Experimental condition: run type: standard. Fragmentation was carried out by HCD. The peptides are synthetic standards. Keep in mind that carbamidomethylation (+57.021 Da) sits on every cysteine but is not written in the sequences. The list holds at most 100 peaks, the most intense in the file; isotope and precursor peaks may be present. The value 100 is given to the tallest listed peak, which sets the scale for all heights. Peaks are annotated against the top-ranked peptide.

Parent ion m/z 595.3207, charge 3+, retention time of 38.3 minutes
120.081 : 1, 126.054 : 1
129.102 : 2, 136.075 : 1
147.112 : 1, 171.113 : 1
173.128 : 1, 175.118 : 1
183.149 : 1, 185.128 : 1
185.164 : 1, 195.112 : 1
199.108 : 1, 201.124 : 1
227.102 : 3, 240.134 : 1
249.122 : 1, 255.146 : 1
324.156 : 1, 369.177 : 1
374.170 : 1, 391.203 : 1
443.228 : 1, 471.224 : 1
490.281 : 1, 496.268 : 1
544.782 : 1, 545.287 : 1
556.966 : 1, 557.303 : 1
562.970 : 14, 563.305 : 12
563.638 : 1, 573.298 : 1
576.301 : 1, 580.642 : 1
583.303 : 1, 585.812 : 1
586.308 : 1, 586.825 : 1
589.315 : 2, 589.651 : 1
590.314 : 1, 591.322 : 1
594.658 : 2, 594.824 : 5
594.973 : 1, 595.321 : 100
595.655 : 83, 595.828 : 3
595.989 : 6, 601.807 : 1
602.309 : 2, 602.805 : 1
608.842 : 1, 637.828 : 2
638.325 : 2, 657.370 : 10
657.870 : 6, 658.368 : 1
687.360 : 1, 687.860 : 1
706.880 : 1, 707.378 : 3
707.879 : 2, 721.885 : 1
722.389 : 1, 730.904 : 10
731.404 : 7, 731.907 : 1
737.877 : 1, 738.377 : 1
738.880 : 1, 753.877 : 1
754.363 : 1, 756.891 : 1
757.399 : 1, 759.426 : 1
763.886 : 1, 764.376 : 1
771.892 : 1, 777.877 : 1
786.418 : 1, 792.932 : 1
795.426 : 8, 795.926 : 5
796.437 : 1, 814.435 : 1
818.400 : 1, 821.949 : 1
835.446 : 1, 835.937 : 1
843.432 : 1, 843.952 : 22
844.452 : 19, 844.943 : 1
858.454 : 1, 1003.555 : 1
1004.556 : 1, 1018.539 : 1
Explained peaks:
y1 +R: 175.118
y4 +FAP: 490.281
y5 +T: 591.322
y9: 1003.555
y11++ +GR: 608.842
y12++ +P: 657.370
y13++ +F: 730.904
y14++ +E: 795.426
y15++ +P: 843.952
y15+++: 562.970
b2 +PP: 195.112
b3 +E: 324.156
b4 +F: 471.224
b7++ +PGR: 391.203
b14++: 756.891
y2-NH3: 255.146
y13-NH3++: 722.389
y14-H2O++: 786.418
y15-NH3++: 835.446
b7-NH3: 764.376
a4: 443.228
p-H2O+++: 589.315
p+++: 595.321
internal PT-CO: 171.113
internal PT: 199.108
internal PE: 227.102
internal TF: 249.122
internal PEF: 374.170
F immonium: 120.081
y15+++ isotope: 563.305
y15+++ 2nd isotope: 563.638
p-H2O+++ isotope: 589.651
p+++ isotope: 595.655
p+++ 2nd isotope: 595.989
y12++ isotope: 657.870
y12++ 2nd isotope: 658.368
y13++ isotope: 731.404
y13++ 2nd isotope: 731.907
b14++ isotope: 757.399
y14++ isotope: 795.926
y15++ isotope: 844.452
y9 isotope: 1004.556
Call: PPEFPGRPTTLTFAPR (prob. 0.99)
Mods: none
Calculated mass: 1782.9417 Da
Error: -0.8 ppm
Intensity explained: 87%
Bond coverage: 10 of 15
Neutral mass: 1782.940 Da
Order taken from the database: G6-R7, P8-L11, F13-A14